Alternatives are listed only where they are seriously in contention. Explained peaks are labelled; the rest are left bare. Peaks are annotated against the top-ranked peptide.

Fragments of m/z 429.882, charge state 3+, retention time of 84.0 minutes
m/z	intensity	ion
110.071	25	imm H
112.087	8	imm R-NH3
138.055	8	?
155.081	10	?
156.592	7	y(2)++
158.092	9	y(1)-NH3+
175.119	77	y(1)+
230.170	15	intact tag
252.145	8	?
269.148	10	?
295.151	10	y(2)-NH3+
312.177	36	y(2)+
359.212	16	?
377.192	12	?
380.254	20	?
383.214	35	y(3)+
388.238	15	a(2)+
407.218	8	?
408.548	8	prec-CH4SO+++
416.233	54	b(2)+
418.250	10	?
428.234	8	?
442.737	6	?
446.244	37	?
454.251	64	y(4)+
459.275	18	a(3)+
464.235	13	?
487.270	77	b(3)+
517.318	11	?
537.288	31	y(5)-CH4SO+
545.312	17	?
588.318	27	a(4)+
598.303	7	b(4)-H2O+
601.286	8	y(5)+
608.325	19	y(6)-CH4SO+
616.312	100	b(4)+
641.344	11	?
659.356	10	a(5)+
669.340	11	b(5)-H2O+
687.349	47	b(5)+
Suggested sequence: [TMT6plex]-GEAEAM[Oxidation]AAHR - high
Mods: a TMT 6/10/11-plex tag on the N-terminus and oxidation on M6
Molecular formula: C49[13C]4H87N16[15N]O18S
Theoretical neutral mass: 1286.6240 Da
Explained intensity: 78%
Cleavages seen: 8 of 9
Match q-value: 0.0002
Protein: Calponin-homology (CH) domain-containing protein (CHLRE_17g704300v5, A0A2K3CP55)
Species: Chlamydomonas reinhardtii
Neutral mass: 1286.624 Da

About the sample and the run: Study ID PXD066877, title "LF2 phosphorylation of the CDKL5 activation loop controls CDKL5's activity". The sample was sourced from Chlamydomonas reinhardtii. The study asks how the kinase CDKL5 (LF5) is activated by LF2 and how its loss changes cilia in Chlamydomonas. Purified flagella from wild type and lf5 mutant cells, along with CDKL5 mutant and rescued strains, were compared by TMT-labelled proteomics and phosphoproteomics. Each run holds a TMT mix of several strains. Sample details: method: TMT 6-plex, Q Exactive Plus. Proteolysis: trypsin. MS/MS fragmentation: HCD.